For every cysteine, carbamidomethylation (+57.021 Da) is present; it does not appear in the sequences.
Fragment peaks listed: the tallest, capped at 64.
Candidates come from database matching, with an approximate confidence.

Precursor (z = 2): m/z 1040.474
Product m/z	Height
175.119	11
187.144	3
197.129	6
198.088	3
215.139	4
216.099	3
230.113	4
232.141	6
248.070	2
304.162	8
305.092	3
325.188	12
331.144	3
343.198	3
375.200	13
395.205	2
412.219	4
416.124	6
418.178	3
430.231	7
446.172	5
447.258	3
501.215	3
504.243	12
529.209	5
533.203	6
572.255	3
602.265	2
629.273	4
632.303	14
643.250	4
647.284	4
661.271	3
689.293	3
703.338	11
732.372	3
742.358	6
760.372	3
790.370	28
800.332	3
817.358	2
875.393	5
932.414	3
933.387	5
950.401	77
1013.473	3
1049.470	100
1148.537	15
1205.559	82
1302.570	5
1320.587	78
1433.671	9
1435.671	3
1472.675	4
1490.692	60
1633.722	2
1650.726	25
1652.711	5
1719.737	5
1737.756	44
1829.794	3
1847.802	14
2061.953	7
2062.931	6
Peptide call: LTQSCGLDGVVCSAQEAER
Match confidence: 99%
Calculated monoisotopic mass: 2078.9361 Da; Matched intensity: 90%; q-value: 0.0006; From protein: Orotidine 5'-phosphate decarboxylase (pyrF, A0A7H8UG66); Position in protein: 157-175; Observed mass: 2078.933 Da
Fragment ions: y1+ at 175.119, a2+ at 187.144, b2-H2O+ at 197.129, int(QS-H2O) at 198.088, b2+ at 215.139, int(QS) at 216.099, int(TQ) at 230.113, int(SC) at 248.070, y2+ at 304.162, int(SCG) at 305.092, b3-H2O+ at 325.188, int(CGL) at 331.144, b3+ at 343.198, y3+ at 375.200, b4-H2O+ at 412.219, int(SCGL) at 418.178, b4+ at 430.231, int(CGLD) at 446.172, y4+ at 504.243, b5-H2O+ at 572.255, b6-H2O+ at 629.273, y5+ at 632.303, b6+ at 647.284, y6+ at 703.338, a7+ at 732.372, b7-H2O+ at 742.358, b7+ at 760.372, y7+ at 790.370, y15-NH3++ at 817.358, b8+ at 875.393, b9+ at 932.414, y8+ at 950.401, b10-H2O+ at 1013.473, y9+ at 1049.470, y10+ at 1148.537, y11+ at 1205.559, y12-H2O+ at 1302.570, y12+ at 1320.587, y13+ at 1433.671, y14-H2O+ at 1472.675, y14+ at 1490.692, y15+ at 1650.726, y16-H2O+ at 1719.737, y16+ at 1737.756, y17-H2O+ at 1847.802

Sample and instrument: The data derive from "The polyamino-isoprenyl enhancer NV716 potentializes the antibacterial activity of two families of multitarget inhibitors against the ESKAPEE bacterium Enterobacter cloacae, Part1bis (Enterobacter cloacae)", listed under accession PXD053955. The sample is from Enterobacter cloacae. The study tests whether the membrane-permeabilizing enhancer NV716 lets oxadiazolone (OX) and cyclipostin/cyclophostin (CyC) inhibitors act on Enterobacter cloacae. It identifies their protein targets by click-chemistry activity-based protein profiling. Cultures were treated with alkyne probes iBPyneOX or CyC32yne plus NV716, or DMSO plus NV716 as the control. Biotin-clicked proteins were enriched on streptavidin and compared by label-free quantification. The enzyme used for digestion was trypsin. For these measurements the instrument was Q Exactive Plus. Processing: isotope clusters collapsed and converted to charge 1; other peaks left as measured.